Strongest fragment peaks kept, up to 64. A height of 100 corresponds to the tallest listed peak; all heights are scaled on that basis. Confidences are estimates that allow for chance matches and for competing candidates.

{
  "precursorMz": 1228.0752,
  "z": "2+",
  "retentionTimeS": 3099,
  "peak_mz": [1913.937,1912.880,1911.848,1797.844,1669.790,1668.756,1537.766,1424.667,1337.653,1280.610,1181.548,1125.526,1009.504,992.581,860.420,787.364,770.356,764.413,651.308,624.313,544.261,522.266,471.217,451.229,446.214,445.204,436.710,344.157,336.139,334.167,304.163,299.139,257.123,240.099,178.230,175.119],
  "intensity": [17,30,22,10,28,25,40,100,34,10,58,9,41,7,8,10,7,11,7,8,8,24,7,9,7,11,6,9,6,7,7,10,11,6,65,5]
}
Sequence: TSQQVN(+0.98)QMISGVGDSSALEAFER
Estimated confidence: 50%
Alternatives: TSQQVNQ(+0.98)MISGVGDSSALEAFER (confidence 45%)
Source protein: Uncharacterized protein (I4F81_006798, A0ACC3C2R1)
Position in protein: 439-461
Neutral mass: 2454.136 Da
Fragment annotation, assuming the first:
y1+ 175.12
int. QQ 257.12
b3-H2O+ 299.14
y2+ 304.16
int. SQQ 344.16
b4+ 445.20
y3+ 451.23
int. QQVN(+0.98) 471.22
y4+ 522.27
y5+ 651.31
b7+ 787.36
y9+ 1009.50
y21-NH3++ 1125.53
y11+ 1181.55
y12+ 1280.61
y13+ 1337.65
y14+ 1424.67
y15+ 1537.77
y18+ 1911.85

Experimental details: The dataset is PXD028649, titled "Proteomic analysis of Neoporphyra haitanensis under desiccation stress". Sample origin: Pyropia haitanensis. Sample conditions: material: thalli; treatment: desiccation to 5% relative water content. Proteins were proteolysed with trypsin. Spectra were recorded on Orbitrap Fusion Lumos using HCD fragmentation.